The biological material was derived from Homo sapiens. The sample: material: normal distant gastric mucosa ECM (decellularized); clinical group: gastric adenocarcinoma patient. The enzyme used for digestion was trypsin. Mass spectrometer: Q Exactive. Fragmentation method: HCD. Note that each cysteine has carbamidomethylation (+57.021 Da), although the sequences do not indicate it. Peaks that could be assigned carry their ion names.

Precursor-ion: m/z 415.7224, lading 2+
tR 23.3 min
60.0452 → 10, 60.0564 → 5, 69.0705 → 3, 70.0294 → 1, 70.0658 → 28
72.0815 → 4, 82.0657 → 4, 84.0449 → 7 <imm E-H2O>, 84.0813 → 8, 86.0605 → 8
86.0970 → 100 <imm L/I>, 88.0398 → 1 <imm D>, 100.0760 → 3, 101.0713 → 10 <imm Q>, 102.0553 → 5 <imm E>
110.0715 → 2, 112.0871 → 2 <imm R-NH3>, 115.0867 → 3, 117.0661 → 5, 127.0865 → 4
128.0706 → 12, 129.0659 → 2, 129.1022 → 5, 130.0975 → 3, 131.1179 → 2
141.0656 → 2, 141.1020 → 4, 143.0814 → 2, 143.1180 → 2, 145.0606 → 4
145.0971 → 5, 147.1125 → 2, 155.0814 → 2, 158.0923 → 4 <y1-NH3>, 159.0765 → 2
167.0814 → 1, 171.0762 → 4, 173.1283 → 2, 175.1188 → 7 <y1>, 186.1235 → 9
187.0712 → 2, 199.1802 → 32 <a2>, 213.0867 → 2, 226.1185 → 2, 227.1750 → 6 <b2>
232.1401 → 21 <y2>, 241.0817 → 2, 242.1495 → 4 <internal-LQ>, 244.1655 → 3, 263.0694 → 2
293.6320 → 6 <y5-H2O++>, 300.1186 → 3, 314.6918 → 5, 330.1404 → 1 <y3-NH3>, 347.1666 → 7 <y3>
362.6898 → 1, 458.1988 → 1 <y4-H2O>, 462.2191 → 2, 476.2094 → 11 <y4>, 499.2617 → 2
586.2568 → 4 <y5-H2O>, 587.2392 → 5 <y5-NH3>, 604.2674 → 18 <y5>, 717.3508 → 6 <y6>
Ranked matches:
1. ILQEDGR (very strong)
Formula: C34H59N11O13
Calculated mass: 829.4294 Da
Mass error: +1.0 ppm
Explained intensity: 59%
Source protein: Fibrillin-1 (FBN1, P35555)
Residues: 2475-2481
Termini: one end was not made by the enzyme